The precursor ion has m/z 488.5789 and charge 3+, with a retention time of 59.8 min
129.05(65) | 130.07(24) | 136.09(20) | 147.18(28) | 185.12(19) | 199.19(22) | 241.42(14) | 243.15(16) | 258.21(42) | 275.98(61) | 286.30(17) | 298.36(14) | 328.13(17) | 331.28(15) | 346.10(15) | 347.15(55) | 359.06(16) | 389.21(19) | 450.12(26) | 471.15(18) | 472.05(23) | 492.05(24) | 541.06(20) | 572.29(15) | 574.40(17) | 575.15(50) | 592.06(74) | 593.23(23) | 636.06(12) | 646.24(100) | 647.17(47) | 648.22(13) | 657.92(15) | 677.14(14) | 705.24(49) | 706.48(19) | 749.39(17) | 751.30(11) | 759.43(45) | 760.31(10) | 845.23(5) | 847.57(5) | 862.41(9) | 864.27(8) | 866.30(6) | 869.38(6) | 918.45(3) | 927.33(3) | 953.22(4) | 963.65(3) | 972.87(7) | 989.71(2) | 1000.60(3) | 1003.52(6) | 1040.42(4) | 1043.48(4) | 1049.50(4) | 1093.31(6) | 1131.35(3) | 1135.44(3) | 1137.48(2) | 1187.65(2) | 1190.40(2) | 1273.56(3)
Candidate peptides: {"MQAM(ox)NILAGELEK": "55%", "M(ox)QAMNILAGELEK": "40%"}
Positional isomers that this scan does not fully resolve.
Neutral mass: 1462.715 Da
Annotation for the leading candidate: 129.05 = y1-H2O | 147.18 = y1 | 243.15 = b2-NH3 | 275.98 = y2 | 331.28 = b3 | 389.21 = y3 | 450.12 = a4 | 575.15 = y5 | 592.06 = b5 | 593.23 = b5 isotope | 646.24 = y6 | 647.17 = y6 isotope | 657.92 = y12-H2O 2+ | 705.24 = b6 | 759.43 = y7 | 760.31 = y7 isotope

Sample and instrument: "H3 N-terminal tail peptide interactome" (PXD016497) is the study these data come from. This one is from Xenopus laevis. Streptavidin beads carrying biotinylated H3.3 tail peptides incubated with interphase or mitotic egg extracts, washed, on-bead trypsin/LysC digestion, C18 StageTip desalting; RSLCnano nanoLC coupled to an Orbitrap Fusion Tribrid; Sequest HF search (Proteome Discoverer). The sample: material: egg extract; extract: biotinylated H3.3 N-terminal tail peptide pull-down, streptavidin beads. Proteins were proteolysed with trypsin. Method used for fragmentation: HCD. Fragment m/z values are accurate only to about 0.5.